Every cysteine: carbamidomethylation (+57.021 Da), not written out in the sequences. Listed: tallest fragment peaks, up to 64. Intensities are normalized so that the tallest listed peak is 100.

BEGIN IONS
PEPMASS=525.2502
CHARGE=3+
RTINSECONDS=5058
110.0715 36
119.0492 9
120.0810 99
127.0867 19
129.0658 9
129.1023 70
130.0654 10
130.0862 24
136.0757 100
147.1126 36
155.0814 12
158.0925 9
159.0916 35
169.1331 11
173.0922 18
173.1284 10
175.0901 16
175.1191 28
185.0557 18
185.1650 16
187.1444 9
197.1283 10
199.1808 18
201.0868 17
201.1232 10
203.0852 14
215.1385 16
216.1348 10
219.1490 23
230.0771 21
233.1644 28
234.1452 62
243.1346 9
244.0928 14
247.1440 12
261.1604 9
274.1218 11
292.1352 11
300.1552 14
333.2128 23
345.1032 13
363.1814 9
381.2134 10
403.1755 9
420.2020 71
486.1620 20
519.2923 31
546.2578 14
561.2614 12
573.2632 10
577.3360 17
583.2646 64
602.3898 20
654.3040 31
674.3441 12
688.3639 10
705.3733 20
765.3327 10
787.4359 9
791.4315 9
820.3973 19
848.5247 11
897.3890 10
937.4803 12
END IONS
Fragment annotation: immonium Y (136.0757), y4 (420.2020), y5 (583.2646), y6 (654.3040), y1 (175.1191), b3 (300.1552), b5-H2O (546.2578), y5^2+ (292.1352), y7-NH3 (765.3327), y8 (897.3890), y1-NH3 (158.0925), y3 (363.1814), y4-NH3 (403.1755)
Rank 1: LGEYTIDQAYGGMR (secure, 99%)
Backbone bonds with an ion: 7 of 13 | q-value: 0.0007 | Protein: Citrate synthase (NEMVEDRAFT_v1g82156, A7RI62) | Residues: 29-42 | Organism: Nematostella vectensis | Measured neutral mass: 1572.729 Da | Stretches of unproven order: L1-E3, Y4-I6, D7-Q8, G12-M13

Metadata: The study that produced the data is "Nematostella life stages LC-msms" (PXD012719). Sample from Nematostella vectensis. The proteins were cleaved with trypsin. Run on Q Exactive, fragmented with HCD.